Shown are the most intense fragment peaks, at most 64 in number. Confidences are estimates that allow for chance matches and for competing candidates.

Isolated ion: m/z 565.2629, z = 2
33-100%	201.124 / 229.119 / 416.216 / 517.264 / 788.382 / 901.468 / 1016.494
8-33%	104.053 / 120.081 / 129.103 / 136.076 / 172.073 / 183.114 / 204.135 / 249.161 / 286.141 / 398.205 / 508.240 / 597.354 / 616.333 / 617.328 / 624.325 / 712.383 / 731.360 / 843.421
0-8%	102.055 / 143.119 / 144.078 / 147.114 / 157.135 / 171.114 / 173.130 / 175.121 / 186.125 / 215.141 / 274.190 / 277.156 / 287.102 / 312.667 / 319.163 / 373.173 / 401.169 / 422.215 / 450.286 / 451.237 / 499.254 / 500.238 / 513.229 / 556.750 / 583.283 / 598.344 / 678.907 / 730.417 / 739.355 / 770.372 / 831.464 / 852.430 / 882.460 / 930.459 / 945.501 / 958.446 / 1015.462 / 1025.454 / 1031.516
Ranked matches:
#1 NGDMDFFRK (high, 90%)
PTMs: none | Mass error: +8.0 ppm | Share of listed intensity explained: 16% | Bonds covered: 7 of 8 | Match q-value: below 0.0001 | Protein: Uncharacterized protein (C3Y92_16190, A0A4P6HPJ6) | Neutral mass: 1128.511 Da
What each peak is:
| m/z | ion |
|---|---|
| 104.05 | imm. M |
| 120.08 | imm. F |
| 129.10 | y1-H2O |
| 144.08 | a2 |
| 147.11 | y1 |
| 172.07 | b2 |
| 287.10 | b3 |
| 422.22 | y6²⁺ |
| 450.29 | y3 |
| 508.24 | y8²⁺ |
| 556.75 | precursor-NH3²⁺ |
| 597.35 | y4 |
| 712.38 | y5 |
| 843.42 | y6 |
| 958.45 | y7 |
| 1015.46 | y8 |
Probably mixed in: IDIGDVTPDGK (2+), giving y2 204.14, b2 229.12, y3 319.16, y4 416.22, y5 517.26, y6 616.33, y7 731.36, y8 788.38, y9 901.47, y10 1016.49

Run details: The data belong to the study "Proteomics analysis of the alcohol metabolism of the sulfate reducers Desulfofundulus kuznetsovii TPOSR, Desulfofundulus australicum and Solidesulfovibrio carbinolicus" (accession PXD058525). Sample details: material: cells; genotype: wild type; treatment: electron donor: methanol; dose: 20 mM; medium: sulfate basal medium with cobalt and vitamin B12; time: mid-exponential phase. The protease used was trypsin. These are HCD spectra acquired on Orbitrap Exploris 480.